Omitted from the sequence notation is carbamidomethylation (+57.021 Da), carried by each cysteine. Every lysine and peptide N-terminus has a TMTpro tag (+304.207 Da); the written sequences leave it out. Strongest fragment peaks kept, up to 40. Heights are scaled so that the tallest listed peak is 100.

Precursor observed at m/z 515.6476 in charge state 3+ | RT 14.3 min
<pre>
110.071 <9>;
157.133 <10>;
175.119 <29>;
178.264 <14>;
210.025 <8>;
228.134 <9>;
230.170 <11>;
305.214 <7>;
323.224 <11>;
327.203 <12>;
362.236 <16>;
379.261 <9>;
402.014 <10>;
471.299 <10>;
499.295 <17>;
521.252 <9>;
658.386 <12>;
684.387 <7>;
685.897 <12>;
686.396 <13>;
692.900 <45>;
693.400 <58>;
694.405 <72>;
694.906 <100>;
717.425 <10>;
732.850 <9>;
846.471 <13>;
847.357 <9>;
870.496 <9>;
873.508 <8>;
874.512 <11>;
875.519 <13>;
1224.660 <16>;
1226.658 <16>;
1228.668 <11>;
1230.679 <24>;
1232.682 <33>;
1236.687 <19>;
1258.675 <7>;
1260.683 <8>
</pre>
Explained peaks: y1 +R at 175.119 | b8++ at 685.897 | cleaved tag at 305.214 | b8++ isotope at 686.396
Sequence: TTSASSVKR
Confidence: low, 60%
Alternatives: none
Neutral mass: 1543.921 Da

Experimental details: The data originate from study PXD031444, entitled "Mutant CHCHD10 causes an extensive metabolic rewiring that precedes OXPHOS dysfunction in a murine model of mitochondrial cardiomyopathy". Sampled organism(s): Mus musculus. Experimental condition: material: heart. The digest was prepared with trypsin. MS/MS on Orbitrap Fusion Lumos, fragmentation by HCD.